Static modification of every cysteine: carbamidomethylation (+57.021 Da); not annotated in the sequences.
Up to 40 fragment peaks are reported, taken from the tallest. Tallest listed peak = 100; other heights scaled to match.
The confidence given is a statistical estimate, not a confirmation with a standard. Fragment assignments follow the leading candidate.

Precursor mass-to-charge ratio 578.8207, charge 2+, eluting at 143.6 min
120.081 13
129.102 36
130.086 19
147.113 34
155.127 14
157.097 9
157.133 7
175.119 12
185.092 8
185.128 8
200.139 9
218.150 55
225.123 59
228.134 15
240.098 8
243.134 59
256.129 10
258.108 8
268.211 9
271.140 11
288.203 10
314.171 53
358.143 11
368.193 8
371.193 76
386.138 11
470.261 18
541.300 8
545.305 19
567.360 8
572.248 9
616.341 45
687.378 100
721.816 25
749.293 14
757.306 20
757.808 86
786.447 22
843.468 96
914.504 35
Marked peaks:
| m/z | ion |
|---|---|
| 175.119 | y1 +R |
| 288.203 | y2 +I |
| 545.305 | y4 +QE |
| 616.341 | y5 +A |
| 687.378 | y6 +A |
| 786.447 | y7 +V |
| 843.468 | y8 +G |
| 914.504 | y9 +A |
| 243.134 | b2 +[+42.0106]-SI |
| 314.171 | b3 +A |
| 371.193 | b4 +G |
| 470.261 | b5 +V |
| 541.300 | b6 +A |
| 225.123 | b2-H2O |
| 129.102 | internal GV-CO |
| 157.097 | internal GV |
| 157.133 | internal IA-CO |
| 185.128 | internal IA |
| 228.134 | internal AGV |
| 240.098 | internal QE-H2O |
| 258.108 | internal QE |
| 271.140 | internal AAQ |
Call: [+42.0106]-SIAGVAAQEIR (99%)
Modifications: acetylation on the N-terminus; Molecular formula: C49H85N15O17; Backbone bonds with an ion: 8 of 10; Source protein: ERBB receptor feedback inhibitor 1 (ERRFI1, Q9UJM3); Position in protein: 2-12; Neutral mass: 1155.627 Da

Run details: The sample is from Homo sapiens. Proteins were subjected to digestion with trypsin. Ions fragmented via HCD.